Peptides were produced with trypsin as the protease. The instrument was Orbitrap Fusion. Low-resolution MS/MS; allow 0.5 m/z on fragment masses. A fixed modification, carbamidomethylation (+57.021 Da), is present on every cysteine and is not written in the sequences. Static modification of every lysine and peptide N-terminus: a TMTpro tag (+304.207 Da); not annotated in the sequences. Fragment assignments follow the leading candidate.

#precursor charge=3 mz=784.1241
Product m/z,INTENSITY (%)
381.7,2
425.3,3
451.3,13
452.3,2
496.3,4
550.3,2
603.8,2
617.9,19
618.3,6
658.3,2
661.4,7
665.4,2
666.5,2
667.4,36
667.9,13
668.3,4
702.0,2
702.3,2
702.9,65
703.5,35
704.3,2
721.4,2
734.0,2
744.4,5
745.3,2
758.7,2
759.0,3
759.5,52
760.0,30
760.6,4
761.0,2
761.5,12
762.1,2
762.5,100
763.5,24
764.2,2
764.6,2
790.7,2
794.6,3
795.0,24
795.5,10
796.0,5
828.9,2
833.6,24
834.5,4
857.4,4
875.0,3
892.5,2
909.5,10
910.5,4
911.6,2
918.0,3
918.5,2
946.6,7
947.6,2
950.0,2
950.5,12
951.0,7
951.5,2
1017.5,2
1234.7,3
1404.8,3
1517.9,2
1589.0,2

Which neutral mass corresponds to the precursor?
The m/z less the proton mass (1.00728), all multiplied by 3, is 2349.350 Da.

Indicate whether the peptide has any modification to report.
No modification to report.

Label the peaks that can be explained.
y1 +K 451.3
y3 +DV 665.4
y4 +P 762.5
y5 +A 833.6
y6 +I 946.6
y11(2+) 721.4
b4 661.4
b6 +TF 909.5
b9 +PDI 1234.7
b9(2+) 617.9
b10(2+) +V 667.4
b11 +A 1404.8
b11(2+) 702.9
b12 +I 1517.9
b12(2+) 759.5
b16(2+) 950.5
y12(2+) or b13(2+) 795.0
y1 13C 452.3
y4 13C 763.5
b6 13C 910.5
y6 13C 947.6

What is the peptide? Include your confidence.
* EAGVTFPDIVAIAPDVK, 99%